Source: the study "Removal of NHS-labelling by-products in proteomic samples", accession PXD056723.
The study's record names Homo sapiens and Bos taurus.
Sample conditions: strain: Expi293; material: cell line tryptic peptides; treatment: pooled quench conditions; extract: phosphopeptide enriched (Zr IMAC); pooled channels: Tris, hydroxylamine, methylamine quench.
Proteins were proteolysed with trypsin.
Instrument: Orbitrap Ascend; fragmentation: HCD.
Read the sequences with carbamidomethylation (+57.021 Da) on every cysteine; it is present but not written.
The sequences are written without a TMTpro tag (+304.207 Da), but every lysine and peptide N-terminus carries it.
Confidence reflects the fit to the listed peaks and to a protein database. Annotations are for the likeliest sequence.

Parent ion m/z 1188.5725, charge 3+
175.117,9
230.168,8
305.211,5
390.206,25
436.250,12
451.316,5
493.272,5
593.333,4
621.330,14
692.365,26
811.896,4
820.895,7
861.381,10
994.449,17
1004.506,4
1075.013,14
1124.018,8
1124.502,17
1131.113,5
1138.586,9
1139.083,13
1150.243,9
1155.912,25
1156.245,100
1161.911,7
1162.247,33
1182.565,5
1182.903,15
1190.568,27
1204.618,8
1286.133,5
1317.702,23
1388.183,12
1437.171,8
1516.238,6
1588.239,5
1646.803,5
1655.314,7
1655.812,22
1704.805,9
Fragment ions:
- 175.117: y1
- 305.211: intact tag
- 390.206: y3
- 436.250: b1
- 493.272: b2
- 593.333: a3
- 621.330: b3
- 692.365: b4
- 820.895: y15-H3PO4²⁺
- 861.381: y15-NH3²⁺
- 994.449: y9
- 1004.506: b7
- 1075.013: y20-H3PO4²⁺
- 1138.586: b19-H3PO4²⁺
- 1139.083: b19-H3PO4²⁺ M+1
- 1155.912: parent-H3PO4³⁺
- 1182.565: parent-H2O³⁺
- 1182.903: parent-NH3³⁺
- 1190.568: y11
- 1204.618: b9
- 1317.702: b10
Candidate: MGQAPSQSLLPPAQDQPRS(ph)PVPSAFSDQSR
Chance of being right: 0.90
Mods: phosphorylation on S19
Formula: C143[13C]7H241N42[15N]2O52PS
Calculated monoisotopic mass: 3562.7200 Da
Mass error: -6.8 ppm
Bond coverage: 11 of 29
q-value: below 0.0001
Measured neutral mass: 3562.696 Da
Residues the ladder does not order: P5-Q7, S8-L9, P11-S19, P20-V21, P22-D27, Q28-S29